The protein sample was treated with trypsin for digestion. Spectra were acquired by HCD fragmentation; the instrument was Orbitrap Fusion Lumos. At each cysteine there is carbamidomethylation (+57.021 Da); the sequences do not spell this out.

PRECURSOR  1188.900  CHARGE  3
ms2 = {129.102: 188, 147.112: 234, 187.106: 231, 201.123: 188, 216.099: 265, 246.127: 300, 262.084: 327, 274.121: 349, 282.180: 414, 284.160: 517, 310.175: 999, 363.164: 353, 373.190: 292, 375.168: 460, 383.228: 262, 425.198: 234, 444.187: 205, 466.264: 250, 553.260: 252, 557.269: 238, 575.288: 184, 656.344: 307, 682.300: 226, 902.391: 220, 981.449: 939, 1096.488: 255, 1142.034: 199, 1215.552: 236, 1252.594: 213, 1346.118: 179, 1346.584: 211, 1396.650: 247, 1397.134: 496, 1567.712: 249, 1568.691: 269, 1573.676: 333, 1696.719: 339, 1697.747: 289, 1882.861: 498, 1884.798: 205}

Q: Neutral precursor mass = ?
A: From (m/z − 1.00728) × 3 we get 3563.678 Da.

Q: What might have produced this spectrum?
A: VSLTCLVTNFFSEAISVEWERN[Deamidated]GELEQDYK
Assignment confidence: fairly confident, 95%
Competing matches: none

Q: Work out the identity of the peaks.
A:
mz,ion
129.102,y(1)-H2O
147.112,y(1)
187.106,b(2)
201.123,int SL
216.099,int TN
246.127,int CL-CO
262.084,int TC
274.121,int CL
282.180,b(3)-H2O
310.175,y(2)
363.164,int TNF
373.190,int CLV
375.168,int LTC
383.228,b(4)-H2O
425.198,y(3)
553.260,y(4)
656.344,b(6)-H2O
682.300,y(5)
981.449,y(8)
1096.488,y(9)
1142.034,y(19)++
1215.552,y(20)++
1252.594,y(10)
1346.118,y(22)++
1396.650,y(23)++
1567.712,y(12)
1696.719,y(13)
1882.861,y(15)

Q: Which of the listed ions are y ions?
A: y1, y2, y3, y4, y5, y8, y9, y10, y12, y13, y15, y19, y20, y22 and y23.

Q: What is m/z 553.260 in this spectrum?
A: What appears at m/z 553.260 is y(4), namely the last 4 residues (QDYK), charge 1+.

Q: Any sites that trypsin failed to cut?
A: The missed-cleavage count is 1, with no cut after R21.